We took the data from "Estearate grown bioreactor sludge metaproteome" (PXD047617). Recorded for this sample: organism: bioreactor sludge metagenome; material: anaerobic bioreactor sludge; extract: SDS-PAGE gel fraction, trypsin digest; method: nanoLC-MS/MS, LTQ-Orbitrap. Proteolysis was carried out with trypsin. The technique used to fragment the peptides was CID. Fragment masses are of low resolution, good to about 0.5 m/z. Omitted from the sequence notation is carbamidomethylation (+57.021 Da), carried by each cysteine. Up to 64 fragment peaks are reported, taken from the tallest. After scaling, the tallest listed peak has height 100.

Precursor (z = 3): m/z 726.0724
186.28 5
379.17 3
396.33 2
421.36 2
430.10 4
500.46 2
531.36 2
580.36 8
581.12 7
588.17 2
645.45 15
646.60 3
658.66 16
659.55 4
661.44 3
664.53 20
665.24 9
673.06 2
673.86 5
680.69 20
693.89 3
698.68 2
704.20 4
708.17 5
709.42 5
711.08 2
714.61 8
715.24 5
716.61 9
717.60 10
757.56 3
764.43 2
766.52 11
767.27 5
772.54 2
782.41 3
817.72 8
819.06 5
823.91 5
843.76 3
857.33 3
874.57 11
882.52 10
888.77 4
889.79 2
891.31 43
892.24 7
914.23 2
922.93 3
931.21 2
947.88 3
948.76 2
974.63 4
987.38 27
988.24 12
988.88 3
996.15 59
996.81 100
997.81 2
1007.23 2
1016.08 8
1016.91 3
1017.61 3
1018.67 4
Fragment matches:
mz,ion
645.45,y6
716.61,y7 +A
817.72,y8 +T
888.77,y9 +A
1017.61,y10 +E
891.31,y17++
947.88,y18++ +L
996.15,y19++ +P
186.28,b2 +GK
396.33,b4 +PL
680.69,b13++
766.52,b15++ +TA
987.38,y19-H2O++
658.66,y19-H2O+++
717.60,b7-NH3
664.53,y13-H2O++ or y19+++
646.60,y6 isotope
889.79,y9 isotope
Best match: GKPLPLKPNVDEATANTPSVK (prob. 0.99)
PTMs: none; Elemental formula: C96H162N26O31; Error: +2.5 ppm; Intensity explained: 47%; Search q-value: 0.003; Measured neutral mass: 2175.195 Da; Order taken from the database: G1-K2, P5-D11, N16-K21